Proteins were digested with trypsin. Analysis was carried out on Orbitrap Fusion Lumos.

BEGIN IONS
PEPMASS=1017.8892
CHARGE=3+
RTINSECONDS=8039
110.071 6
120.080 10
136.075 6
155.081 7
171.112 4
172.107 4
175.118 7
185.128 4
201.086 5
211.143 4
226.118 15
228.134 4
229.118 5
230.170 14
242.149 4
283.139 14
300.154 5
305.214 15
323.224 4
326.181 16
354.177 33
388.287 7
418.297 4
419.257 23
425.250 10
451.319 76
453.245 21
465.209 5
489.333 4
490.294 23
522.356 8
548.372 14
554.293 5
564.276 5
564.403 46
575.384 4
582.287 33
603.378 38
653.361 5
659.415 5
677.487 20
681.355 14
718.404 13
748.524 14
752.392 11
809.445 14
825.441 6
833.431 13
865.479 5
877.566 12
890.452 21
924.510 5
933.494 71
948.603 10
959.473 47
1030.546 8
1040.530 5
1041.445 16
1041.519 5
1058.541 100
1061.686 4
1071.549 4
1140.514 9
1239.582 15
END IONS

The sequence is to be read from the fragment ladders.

The neutral mass calculated from the precursor m/z 1017.8892 and charge 3+ is 3050.646 Da.

y series read C-terminus first; origin at water plus a proton (19.018):
y1 451.319: +432.301 = K(+304.21)
y2 564.403: +113.084 = L/I
y3 677.487: +113.084 = L/I
y4 748.524: +71.037 = A
y5 877.566: +129.042 = E
y6 948.603: +71.037 = A
y7 1061.686: +113.083 = L/I
From the final y ion to the full peptide (MH+): 1989.97 = residues left unassigned

Beginning at a proton (1.007), read the b ions from the N-terminus:
b1 419.257: +418.250 = N with the terminal +304.21
b2 490.294: +71.037 = A
b3 603.378: +113.084 = L/I
b4 718.404: +115.026 = D
b5 833.431: +115.027 = D
b6 890.452: +57.021 = G
b7 1041.445: +150.993 = C(+47.98)
b8 1140.514: +99.069 = V
b9 1239.582: +99.068 = V

b 1239.582 plus y 1061.686 differs from the neutral mass plus two protons by 751.39 = residues left unassigned

The steps fix [+304.2071]-NALDDGC[+47.9847]VV[gap 751.39]LAEALLK[+304.2071], where a mass stands for residues that they leave open. L is written for L/I.

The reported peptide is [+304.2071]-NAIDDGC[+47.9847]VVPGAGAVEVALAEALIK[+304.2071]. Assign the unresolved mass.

PGAGAVEVA weighs 751.386, for the gap of 751.39.
Total: 3050.645 Da calculated, 3050.646 Da from the precursor.

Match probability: 90%
Fragment annotation: 451.319 [y1], 564.403 [y2], 677.487 [y3], 748.524 [y4], 877.566 [y5], 948.603 [y6], 1061.686 [y7], 419.257 [b1], 490.294 [b2], 603.378 [b3], 718.404 [b4], 833.431 [b5], 890.452 [b6], 1041.445 [b7], 1140.514 [b8], 1239.582 [b9], 575.384 [a3], 226.118 [PGA internal], 228.134 [GAV internal], 283.139 [PGAG internal], 300.154 [AID internal], 354.177 [PGAGA internal], 453.245 [PGAGAV internal], 305.214 [cleaved tag]